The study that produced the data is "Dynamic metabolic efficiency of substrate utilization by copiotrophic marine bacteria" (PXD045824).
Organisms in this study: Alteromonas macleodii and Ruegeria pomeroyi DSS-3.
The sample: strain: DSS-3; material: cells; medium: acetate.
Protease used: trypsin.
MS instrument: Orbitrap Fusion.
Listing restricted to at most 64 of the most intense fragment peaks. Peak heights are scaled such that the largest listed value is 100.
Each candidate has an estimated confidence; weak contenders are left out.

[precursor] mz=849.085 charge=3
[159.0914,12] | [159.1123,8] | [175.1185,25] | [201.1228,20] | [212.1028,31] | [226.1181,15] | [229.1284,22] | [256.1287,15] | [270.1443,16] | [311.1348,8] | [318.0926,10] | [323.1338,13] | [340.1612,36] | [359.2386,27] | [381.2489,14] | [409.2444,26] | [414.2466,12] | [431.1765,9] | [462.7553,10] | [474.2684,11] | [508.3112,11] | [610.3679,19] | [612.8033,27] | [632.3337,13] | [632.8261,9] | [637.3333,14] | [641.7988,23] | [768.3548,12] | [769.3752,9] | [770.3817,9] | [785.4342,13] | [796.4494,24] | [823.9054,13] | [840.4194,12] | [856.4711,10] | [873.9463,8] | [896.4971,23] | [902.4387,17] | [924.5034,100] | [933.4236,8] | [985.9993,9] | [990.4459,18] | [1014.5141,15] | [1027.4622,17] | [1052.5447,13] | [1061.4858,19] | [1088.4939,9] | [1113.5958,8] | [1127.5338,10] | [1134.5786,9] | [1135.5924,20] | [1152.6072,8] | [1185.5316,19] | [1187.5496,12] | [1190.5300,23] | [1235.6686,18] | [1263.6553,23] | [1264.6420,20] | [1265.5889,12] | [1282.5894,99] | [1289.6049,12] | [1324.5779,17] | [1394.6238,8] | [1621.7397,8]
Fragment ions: y1 +R at 175.1185, y3 +LA at 359.2386, y4 +D at 474.2684, y5 +Y at 637.3333, y8 +MQM at 1027.4622, y10 +GT at 1185.5316, y11 +P at 1282.5894, y11^2 at 641.7988, y14 +PNQ at 1621.7397, b4 at 414.2466, b6 +PV at 610.3679, b7 +W at 796.4494, b8 +Q at 924.5034, b8^2 at 462.7553, b10 +PN at 1135.5924, b11 +Q at 1263.6553, b11^2 at 632.3337, y2-NH3 at 229.1284, a11 at 1235.6686, int(VT) at 201.1228, int(PN) at 212.1028, int(QP) at 226.1181, int(PGT) at 256.1287, int(QPN) at 340.1612, W immonium at 159.0914
Call: GVTRPVWQPNQPGTMQMYDLAR, probability 0.99
PTMs: none | Chemical formula: C111H173N33O32S2 | Matched intensity: 56% | Cleavages seen: 12 of 21 | Protein's organism: Ruegeria pomeroyi | Order not shown by the fragments: G1-R4, P5-V6, P9-N10, G13-T14, M15-M17, L20-A21